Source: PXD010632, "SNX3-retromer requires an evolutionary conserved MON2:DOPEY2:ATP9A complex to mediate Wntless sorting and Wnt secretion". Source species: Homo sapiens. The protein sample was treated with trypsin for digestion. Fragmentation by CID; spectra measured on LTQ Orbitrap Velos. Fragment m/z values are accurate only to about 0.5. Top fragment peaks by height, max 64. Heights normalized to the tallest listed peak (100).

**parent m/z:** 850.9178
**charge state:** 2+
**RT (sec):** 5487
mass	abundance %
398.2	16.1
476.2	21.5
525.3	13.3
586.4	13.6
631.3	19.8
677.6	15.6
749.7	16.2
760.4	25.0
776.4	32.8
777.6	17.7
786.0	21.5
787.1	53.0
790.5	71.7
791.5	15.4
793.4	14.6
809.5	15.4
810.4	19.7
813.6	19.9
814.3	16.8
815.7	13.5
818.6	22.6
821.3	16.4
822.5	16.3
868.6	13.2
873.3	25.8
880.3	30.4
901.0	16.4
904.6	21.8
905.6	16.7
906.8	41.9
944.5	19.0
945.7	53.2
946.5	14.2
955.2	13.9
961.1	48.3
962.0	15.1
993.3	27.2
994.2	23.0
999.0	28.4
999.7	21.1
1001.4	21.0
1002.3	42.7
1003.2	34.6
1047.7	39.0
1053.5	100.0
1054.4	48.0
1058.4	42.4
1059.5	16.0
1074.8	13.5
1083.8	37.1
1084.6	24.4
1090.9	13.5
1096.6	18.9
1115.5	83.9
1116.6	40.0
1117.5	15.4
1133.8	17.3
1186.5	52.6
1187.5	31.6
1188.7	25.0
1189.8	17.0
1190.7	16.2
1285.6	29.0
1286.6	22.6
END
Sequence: NDSVVAGGGAIEM[Oxidation]ELSK[Label:13C(6)15N(2)]
Estimated probability: 99%
Mods: oxidation on M13 and a heavy SILAC label on K17 | Mass error: +1.9 ppm | Explained intensity: 34% | Cleavages seen: 9 of 16 | Source protein: T-complex protein 1 subunit eta (CCT7, Q99832) | Location: 402-418 | Order taken from the database: N1-V4, M13-K17
Assigned peaks: 398.2 (b4-H2O), 631.3 (y5), 760.4 (y6), 873.3 (y7), 944.5 (y8), 1001.4 (y9), 1053.5 (b12-NH3), 1054.4 (b12-NH3+i), 1058.4 (y10), 1059.5 (y10+i), 1115.5 (y11), 1116.6 (y11+i), 1186.5 (y12), 1187.5 (y12+i), 1285.6 (y13), 1286.6 (y13+i)